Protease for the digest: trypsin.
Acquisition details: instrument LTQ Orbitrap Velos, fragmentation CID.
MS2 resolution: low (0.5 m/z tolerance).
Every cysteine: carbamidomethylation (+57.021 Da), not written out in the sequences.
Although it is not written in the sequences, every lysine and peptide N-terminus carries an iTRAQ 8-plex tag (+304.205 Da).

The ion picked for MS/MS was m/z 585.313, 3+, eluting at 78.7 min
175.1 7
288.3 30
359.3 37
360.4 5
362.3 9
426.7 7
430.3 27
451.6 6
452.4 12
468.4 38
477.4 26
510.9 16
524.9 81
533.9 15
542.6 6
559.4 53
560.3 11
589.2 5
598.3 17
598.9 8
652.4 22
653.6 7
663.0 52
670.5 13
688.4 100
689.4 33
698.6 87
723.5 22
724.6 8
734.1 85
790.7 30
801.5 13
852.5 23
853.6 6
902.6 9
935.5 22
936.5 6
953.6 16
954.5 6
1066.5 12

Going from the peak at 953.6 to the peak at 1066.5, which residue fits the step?
Gap of 112.9 observed, consistent with residue mass 113.1 for leucine or isoleucine (L/I).

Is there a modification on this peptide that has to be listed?
Modifications to report: none.

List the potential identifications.
FEAAETLEEAALR
Confidence: 99%

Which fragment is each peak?
y1 175.1, y2 288.3, y3 359.3, y3 13C 360.4, b4++ 362.3, b5++ 426.7, y4 430.3, y8++ 451.6, b1 452.4, b6-H2O++ 468.4, b6++ 477.4, b7-H2O++ 524.9, b7++ 533.9, y5 559.4, y5 13C 560.3, b8-H2O++ 589.2, b8++ 598.3, b3 652.4, b9++ 663.0, y6-H2O 670.5, y6 688.4, y6 13C 689.4, b10++ 698.6, b4 723.5, b4 13C 724.6, b11++ 734.1, b12++ 790.7, y7 801.5, b5 852.5, b5 13C 853.6, y8 902.6, b6-H2O 935.5, b6-H2O 13C 936.5, b6 953.6, b6 13C 954.5, b7 1066.5